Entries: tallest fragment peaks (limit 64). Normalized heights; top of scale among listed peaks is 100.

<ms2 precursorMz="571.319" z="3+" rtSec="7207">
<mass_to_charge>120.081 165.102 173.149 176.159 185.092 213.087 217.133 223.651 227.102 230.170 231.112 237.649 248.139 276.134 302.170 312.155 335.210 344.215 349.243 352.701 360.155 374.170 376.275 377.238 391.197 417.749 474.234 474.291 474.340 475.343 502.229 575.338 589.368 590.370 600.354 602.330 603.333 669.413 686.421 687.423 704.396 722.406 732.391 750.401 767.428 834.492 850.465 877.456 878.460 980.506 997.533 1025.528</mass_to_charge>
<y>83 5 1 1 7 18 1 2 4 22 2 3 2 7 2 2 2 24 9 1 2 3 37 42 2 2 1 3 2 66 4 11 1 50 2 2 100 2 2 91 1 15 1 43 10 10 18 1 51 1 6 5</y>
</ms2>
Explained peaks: F immonium = 120.081 | internal PD-CO = 185.092 | internal PD = 213.087 | internal PE = 227.102 | cleaved tag = 230.170 | internal FQ-CO = 248.139 | internal FQ = 276.134 | internal PDV = 312.155 | y4-H2O++ = 335.210 | y4++ = 344.215 | a1 = 349.243 | internal FPD = 360.155 | internal PEF = 374.170 | y1 = 376.275 | b1 = 377.238 | y5++ = 417.749 | b2 = 474.291 | y2 = 475.343 | internal PEFQ = 502.229 | a3 = 575.338 | y3 = 590.370 | b3 = 603.333 | y4-H2O = 669.413 | y4 = 687.423 | a4 = 722.406 | b4-H2O = 732.391 | b4 = 750.401 | y5 = 834.492 | a5 = 850.465 | b5 = 878.460 | a6 = 997.533 | b6 = 1025.528
ID: [TMT6plex]-FPEFQFPDVK[TMT6plex]
Chance of being right: 0.99
Modifications: a TMT 6/10/11-plex tag on the N-terminus and a TMT 6/10/11-plex tag on K10
Chemical formula: C78[13C]8H124N14[15N]2O20
Bonds covered: 9 of 9
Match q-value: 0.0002
Source protein: ATP synthase-coupling factor 6, mitochondrial (ATPsynCF6, Q24407)
Location: 88-97

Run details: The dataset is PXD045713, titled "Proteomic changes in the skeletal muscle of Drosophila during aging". The material is from Drosophila melanogaster. The sample: run type: fraction series; strain: w1118; material: thorax (skeletal muscle), male; mixed conditions: age 1 week and 8 weeks; fraction: 2. Cleavage enzyme: trypsin. Fragmentation was carried out by HCD, with Orbitrap Fusion as the instrument.